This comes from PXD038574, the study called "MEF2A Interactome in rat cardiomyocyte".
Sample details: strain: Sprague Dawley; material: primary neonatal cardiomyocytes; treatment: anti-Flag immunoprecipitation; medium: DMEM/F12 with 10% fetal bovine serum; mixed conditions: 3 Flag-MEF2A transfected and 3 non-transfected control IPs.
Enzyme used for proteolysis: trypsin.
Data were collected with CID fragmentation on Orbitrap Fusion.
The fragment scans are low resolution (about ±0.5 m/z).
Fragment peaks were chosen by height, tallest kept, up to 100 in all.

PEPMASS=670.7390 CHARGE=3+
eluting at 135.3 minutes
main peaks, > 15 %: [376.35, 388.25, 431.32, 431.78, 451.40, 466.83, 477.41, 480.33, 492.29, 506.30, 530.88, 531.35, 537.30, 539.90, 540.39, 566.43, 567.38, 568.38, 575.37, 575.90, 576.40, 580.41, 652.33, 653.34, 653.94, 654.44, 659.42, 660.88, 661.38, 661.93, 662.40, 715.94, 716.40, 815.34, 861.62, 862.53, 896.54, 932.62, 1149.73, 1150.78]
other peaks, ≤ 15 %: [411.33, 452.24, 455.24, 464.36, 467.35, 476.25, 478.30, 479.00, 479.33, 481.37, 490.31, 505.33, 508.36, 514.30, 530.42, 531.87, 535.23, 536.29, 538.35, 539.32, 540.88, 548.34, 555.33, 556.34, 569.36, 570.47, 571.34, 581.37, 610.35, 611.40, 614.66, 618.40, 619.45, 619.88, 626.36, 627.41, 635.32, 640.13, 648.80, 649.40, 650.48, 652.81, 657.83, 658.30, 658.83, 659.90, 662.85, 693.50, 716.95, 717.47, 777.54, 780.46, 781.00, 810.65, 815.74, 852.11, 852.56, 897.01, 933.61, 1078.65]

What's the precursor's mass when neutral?
2009.195 Da, which is the difference m/z − 1.00728 multiplied by 3.

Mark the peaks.
376.35: b1 | 431.32: y5^2 | 451.40: y1 | 452.24: y1 iso1 | 466.83: y6^2 | 490.31: b6^2 | 530.88: b7-H2O^2 | 539.90: b7^2 | 575.37: b8^2 | 580.41: y2 | 581.37: y2 iso1 | 618.40: b3-H2O | 650.48: b10-H2O^2 | 659.42: b10^2 | 693.50: y3 | 715.94: b11^2 | 780.46: b12^2 | 861.62: y5 | 862.53: y5 iso1 | 932.62: y6 | 933.61: y6 iso1 | 1078.65: b7 | 1149.73: b8 | 1150.78: b8 iso1

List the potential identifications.
(itraq8)-ALFLETVAPAIEK(itraq8) (99%)

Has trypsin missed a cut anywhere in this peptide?
The peptide contains none.